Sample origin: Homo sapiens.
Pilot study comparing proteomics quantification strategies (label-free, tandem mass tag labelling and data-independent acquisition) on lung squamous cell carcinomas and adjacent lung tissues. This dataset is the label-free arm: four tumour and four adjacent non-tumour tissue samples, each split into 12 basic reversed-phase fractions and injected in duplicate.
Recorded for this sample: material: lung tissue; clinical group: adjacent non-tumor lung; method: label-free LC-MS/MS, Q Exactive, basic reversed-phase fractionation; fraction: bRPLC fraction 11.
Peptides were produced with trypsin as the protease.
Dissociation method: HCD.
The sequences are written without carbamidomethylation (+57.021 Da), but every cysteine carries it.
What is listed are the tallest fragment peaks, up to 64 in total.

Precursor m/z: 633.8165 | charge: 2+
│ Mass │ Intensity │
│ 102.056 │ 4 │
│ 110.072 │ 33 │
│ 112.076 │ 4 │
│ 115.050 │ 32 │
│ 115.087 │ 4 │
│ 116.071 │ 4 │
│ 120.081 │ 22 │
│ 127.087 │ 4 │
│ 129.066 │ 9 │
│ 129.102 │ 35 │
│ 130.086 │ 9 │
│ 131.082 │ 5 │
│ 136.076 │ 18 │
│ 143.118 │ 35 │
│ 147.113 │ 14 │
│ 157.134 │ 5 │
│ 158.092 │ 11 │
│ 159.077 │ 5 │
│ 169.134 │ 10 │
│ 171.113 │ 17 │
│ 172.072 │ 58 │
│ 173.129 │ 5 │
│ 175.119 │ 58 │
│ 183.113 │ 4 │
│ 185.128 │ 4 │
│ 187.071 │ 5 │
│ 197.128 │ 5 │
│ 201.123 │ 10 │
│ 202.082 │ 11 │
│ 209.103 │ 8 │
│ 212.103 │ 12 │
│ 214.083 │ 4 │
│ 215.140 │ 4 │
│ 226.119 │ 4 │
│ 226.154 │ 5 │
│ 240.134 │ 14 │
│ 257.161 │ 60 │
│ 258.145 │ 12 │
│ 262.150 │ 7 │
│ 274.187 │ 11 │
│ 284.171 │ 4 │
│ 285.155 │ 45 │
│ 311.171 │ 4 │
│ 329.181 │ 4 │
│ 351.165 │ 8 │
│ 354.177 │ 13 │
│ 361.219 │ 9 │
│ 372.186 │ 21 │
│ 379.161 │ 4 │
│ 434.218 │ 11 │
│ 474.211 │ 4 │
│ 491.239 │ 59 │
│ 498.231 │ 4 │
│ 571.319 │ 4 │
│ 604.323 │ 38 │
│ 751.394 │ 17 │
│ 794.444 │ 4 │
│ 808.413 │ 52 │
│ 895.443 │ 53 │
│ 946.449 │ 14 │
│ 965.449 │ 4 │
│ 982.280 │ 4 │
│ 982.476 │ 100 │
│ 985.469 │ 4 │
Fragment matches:
* 115.050 = b1
* 120.081 = F immonium
* 143.118 = int(GL-CO)
* 158.092 = y1-NH3
* 171.113 = int(GL)
* 172.072 = b2
* 173.129 = int(LS-CO)
* 175.119 = y1
* 183.113 = int(LS-H2O)
* 201.123 = int(LS)
* 240.134 = int(GLS-H2O)
* 257.161 = a3
* 258.145 = int(GLS)
* 274.187 = y2
* 285.155 = b3
* 354.177 = b4-H2O
* 372.186 = b4
* 379.161 = int(SSGF)
* 434.218 = y3
* 474.211 = y4-NH3
* 491.239 = y4
* 498.231 = b6-H2O
* 604.323 = y5
* 751.394 = y6
* 808.413 = y7
* 895.443 = y8
* 965.449 = y9-NH3
* 982.476 = y9
Rank 1: (carb)-AGLSSGFIGCVR
Match confidence: 99%
Other contenders: none found
PTMs: carbamylation on the N-terminus; Theoretical neutral mass: 1265.6187 Da; Precursor error: -0.2 ppm; Matched intensity: 73%; Protein: Basement membrane-specific heparan sulfate proteoglycan core protein (HSPG2, P98160); Protein's organism: Homo sapiens; Measured neutral mass: 1265.618 Da; Order not shown by the fragments: none